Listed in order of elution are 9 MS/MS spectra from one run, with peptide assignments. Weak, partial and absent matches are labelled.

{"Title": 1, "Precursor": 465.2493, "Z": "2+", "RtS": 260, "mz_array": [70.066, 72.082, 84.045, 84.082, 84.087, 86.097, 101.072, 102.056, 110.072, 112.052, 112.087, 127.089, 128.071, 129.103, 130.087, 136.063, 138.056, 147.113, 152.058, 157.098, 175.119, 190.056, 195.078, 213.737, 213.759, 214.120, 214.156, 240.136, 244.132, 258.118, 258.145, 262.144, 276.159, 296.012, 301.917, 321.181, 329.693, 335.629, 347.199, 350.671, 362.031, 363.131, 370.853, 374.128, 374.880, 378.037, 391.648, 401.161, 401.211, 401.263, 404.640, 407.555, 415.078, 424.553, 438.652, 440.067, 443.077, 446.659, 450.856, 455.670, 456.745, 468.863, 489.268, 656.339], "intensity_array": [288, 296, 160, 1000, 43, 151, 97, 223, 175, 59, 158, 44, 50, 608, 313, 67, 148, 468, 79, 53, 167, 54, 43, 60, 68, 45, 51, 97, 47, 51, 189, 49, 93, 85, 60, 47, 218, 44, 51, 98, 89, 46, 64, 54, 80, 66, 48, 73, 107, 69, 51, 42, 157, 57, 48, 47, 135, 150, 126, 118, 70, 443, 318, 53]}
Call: no confident match
Observed mass: 928.484 Da

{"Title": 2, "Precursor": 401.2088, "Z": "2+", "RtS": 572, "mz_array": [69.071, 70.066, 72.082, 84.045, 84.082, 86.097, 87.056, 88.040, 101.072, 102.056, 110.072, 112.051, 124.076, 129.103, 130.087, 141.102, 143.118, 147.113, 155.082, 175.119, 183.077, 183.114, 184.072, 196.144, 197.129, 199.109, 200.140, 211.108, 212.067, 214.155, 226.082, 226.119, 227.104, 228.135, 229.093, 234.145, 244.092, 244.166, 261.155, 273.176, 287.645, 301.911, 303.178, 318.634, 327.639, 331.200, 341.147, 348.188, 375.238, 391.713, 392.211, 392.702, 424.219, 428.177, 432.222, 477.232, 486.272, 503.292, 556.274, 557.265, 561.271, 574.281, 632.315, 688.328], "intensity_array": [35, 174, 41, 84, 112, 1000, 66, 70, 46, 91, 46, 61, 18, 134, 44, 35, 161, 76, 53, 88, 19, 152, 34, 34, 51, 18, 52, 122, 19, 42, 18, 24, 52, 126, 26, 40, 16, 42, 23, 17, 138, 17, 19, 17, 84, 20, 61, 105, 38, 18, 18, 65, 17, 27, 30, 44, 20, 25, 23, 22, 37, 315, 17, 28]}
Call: INPENSK
Confidence: 95%
Mass error: +0.3 ppm | Explained intensity: 65% | Cleavages seen: 6 of 6 | Observed mass: 800.403 Da
Interpreted peaks: immonium P 70.066; immonium E-18 84.045; immonium K-17 84.082; immonium L/I 86.097; immonium N 87.056; immonium E 102.056; y1-18 129.103; y1-17 130.087; y1 147.113; internal PE-28 199.109; a2 200.140; b2-17 211.108; internal EN-18 226.082; internal PE 227.104; b2 228.135; y2 234.145; internal EN 244.092; y5^2 287.645; internal NPE 341.147; y3 348.188; internal PENS 428.177; y4 477.232; y5-18 556.274; y5 574.281; y6 688.328

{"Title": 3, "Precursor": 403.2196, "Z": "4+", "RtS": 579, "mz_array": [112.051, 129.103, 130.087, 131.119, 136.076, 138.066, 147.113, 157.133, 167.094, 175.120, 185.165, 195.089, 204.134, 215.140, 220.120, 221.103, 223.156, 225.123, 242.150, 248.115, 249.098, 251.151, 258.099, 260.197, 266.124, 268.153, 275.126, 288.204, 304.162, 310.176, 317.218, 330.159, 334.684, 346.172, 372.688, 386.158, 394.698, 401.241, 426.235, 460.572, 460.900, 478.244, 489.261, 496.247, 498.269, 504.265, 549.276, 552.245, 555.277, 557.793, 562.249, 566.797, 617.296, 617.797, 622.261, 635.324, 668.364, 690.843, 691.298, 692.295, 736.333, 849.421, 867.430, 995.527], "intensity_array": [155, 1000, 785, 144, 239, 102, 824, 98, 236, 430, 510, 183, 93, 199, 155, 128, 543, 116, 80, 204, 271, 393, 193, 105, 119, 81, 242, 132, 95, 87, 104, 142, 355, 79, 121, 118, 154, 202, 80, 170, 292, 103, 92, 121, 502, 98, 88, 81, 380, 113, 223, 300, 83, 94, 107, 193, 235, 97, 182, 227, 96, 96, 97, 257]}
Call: VIQHHPDRHETLK
Confidence: 95%
Mass error: +0.5 ppm | Explained intensity: 36% | Cleavages seen: 6 of 12 | Observed mass: 1608.849 Da
Interpreted peaks: y1-18 129.103; y1-17 130.087; y1 147.113; a2 185.165; y2 260.197; y8-18^2 489.261; y8^2 498.269; y12^3 504.265; y9-18^2 557.793; y9^2 566.797; y10^2 635.324; y11-17^2 690.843; internal PDRHET 736.333; y8 995.527

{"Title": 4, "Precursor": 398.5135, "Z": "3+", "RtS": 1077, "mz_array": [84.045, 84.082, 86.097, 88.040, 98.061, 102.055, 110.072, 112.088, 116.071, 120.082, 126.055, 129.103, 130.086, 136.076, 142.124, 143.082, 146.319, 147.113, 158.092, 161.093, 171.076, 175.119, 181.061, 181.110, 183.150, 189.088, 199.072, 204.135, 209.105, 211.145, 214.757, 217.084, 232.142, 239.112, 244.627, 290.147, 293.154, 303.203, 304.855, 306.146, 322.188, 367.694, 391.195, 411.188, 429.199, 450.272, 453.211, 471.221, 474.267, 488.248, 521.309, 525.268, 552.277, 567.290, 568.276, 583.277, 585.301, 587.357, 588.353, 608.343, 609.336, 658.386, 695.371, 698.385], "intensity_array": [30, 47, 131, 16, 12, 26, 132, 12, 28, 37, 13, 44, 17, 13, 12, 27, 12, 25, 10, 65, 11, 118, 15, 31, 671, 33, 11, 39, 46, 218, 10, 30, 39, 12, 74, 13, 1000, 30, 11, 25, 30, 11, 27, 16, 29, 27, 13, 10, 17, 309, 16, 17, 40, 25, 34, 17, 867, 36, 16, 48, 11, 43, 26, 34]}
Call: none found
Observed mass: 1192.519 Da
Some peaks fit a peptide that may have been co-isolated: TSSAFVGK (2+), giving y1 147.113; b2 189.088; y2 204.135; y3 303.203; y4 450.272; y5 521.309; y6 608.343; y7 695.371

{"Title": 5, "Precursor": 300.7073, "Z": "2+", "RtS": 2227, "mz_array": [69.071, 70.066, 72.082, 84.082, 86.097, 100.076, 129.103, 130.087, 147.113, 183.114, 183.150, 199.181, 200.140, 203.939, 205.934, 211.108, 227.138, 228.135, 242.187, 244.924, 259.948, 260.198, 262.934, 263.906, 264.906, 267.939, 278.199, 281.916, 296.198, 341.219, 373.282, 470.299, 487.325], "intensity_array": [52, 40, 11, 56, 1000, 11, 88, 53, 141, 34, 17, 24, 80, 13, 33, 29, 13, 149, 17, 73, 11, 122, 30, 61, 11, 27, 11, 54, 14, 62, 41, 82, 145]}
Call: no confident match
Observed mass: 599.400 Da

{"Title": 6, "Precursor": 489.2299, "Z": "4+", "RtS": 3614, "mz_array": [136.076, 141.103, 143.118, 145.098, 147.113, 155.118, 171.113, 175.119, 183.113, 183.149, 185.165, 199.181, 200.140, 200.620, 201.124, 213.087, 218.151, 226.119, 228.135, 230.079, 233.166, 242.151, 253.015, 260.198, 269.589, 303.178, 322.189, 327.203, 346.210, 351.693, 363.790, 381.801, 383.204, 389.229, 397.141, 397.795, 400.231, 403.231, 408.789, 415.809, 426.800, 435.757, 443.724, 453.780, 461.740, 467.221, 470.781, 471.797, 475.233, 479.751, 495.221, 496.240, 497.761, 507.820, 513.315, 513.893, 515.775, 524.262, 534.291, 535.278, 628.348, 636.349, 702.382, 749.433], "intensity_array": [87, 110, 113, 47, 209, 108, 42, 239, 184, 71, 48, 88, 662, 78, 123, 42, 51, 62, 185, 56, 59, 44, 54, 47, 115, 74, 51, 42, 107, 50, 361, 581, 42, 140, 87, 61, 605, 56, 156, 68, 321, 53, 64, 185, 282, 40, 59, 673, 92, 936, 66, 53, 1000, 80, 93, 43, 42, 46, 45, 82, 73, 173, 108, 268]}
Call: unidentified
Observed mass: 1952.890 Da

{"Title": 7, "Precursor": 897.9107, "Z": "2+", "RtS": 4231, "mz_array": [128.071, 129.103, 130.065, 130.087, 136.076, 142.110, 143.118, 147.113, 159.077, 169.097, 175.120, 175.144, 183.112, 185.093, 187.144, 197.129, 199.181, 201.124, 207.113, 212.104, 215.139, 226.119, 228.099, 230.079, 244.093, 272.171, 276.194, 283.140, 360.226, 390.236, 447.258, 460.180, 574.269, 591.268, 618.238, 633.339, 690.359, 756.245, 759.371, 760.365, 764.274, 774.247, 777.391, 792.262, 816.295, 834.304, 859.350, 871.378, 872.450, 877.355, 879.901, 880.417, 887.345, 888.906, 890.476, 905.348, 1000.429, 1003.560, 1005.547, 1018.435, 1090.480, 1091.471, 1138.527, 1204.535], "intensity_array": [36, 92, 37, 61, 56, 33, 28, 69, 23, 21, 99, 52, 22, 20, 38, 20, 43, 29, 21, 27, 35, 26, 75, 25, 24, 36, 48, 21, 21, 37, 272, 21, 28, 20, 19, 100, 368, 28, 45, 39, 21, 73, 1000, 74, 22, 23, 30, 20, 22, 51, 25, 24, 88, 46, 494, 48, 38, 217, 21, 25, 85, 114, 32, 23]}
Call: unknown
Observed mass: 1793.807 Da

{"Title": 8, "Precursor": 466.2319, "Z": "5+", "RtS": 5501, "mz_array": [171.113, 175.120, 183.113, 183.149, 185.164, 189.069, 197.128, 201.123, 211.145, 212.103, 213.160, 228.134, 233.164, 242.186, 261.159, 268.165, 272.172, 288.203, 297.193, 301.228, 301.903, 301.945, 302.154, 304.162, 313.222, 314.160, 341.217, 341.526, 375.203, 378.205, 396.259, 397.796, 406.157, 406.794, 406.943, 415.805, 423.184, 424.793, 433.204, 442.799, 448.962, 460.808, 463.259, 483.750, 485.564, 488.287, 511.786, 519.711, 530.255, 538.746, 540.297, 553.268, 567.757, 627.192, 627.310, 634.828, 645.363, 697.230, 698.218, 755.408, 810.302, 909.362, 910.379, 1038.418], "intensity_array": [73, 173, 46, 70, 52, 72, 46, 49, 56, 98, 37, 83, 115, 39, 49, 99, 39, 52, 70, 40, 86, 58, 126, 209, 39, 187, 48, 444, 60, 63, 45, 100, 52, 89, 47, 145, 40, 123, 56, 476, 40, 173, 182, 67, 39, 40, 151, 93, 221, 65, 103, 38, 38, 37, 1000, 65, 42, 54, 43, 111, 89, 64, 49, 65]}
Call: no peptide assigned
Observed mass: 2326.123 Da

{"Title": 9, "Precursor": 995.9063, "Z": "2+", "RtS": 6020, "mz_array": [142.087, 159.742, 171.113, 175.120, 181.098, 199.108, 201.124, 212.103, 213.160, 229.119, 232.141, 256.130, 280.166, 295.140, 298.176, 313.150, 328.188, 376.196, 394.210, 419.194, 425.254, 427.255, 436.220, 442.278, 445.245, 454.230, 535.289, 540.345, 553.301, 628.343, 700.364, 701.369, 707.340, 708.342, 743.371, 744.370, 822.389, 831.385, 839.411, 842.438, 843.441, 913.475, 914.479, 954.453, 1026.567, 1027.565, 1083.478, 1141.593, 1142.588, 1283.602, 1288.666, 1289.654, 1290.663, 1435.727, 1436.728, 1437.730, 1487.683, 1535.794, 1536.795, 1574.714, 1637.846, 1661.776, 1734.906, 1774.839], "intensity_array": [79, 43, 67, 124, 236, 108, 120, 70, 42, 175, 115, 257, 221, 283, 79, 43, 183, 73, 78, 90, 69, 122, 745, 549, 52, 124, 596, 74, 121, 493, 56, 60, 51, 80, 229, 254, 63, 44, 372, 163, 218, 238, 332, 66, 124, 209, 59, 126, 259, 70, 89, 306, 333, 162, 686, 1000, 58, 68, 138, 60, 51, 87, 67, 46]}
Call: not identified
Observed mass: 1989.798 Da
Some peaks fit a peptide that may have been co-isolated: DLVVLLFETALLSSGFSLEDPQTHSNR (3+), giving y1 175.120; b2 229.119; b3 328.188; y3 376.196; b4 427.255; y7 839.411; y9 1083.478; y11 1283.602; y13 1487.683; y14 1574.714; y16 1774.839

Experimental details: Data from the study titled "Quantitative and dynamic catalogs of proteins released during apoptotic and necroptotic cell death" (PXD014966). The specimen is from Homo sapiens. Recorded for this sample: treatment: vehicle (DMSO); time: 7 h; method: label-free. Proteins were cut into peptides with trypsin. Fragmentation mode: HCD.